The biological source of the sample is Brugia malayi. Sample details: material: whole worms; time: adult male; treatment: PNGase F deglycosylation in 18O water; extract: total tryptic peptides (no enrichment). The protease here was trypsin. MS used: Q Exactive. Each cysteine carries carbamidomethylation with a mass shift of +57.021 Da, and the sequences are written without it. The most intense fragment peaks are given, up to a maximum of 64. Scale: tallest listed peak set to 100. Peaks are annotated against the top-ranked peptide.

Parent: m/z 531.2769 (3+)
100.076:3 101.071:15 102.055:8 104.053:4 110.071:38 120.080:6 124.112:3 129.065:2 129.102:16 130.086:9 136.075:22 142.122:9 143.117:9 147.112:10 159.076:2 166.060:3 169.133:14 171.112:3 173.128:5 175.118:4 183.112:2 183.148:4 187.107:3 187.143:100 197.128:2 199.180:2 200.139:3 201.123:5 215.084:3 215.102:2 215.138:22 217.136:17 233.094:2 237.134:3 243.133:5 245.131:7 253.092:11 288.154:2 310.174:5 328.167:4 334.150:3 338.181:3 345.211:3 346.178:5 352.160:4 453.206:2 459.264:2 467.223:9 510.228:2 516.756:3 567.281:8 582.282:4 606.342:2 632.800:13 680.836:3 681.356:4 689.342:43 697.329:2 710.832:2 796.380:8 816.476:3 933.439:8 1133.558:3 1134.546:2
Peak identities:
147.112  y(1) +K
310.174  y(2) +Y
582.282  y(5) +GTN
681.356  y(6) +V
796.380  y(7) +D
933.439  y(8) +H
467.223  y(8)²⁺
516.756  y(9)²⁺ +V
1133.558  y(10) +T
567.281  y(10)²⁺
632.800  y(11)²⁺ +M
689.342  y(12)²⁺ +I
215.138  b(2) +TI
459.264  b(4) +IM
129.102  y(1)-H2O
130.086  y(1)-NH3
680.836  y(12)-NH3²⁺
197.128  b(2)-H2O
187.143  a(2)
159.076  internal GT
173.128  internal TV-CO
183.112  internal TV-H2O
187.107  internal DV-CO
201.123  internal TV
215.084  internal MT-H2O
215.102  internal DV
217.136  internal IM-CO
233.094  internal MT
237.134  internal VH
245.131  internal IM
253.092  internal HD
328.167  internal IMT-H2O
338.181  internal TVH
346.178  internal IMT
352.160  internal VHD
453.206  internal TVHD
104.053  Imm-M
110.071  Imm-H
136.075  Imm-Y
Suggested sequence: TIIMTVHDVGTNYK
ID confidence: 0.99
PTMs: none; Formula: C70H114N18O22S; Calculated monoisotopic mass: 1590.8076 Da; Mass error: +0.8 ppm; Intensity explained: 79%; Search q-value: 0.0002; Protein: Bm7619 (Bm7619, A0A0H5SCY5); Protein's organism: Brugia malayi; Neutral mass: 1590.809 Da; Order taken from the database: T1-I2, G10-N12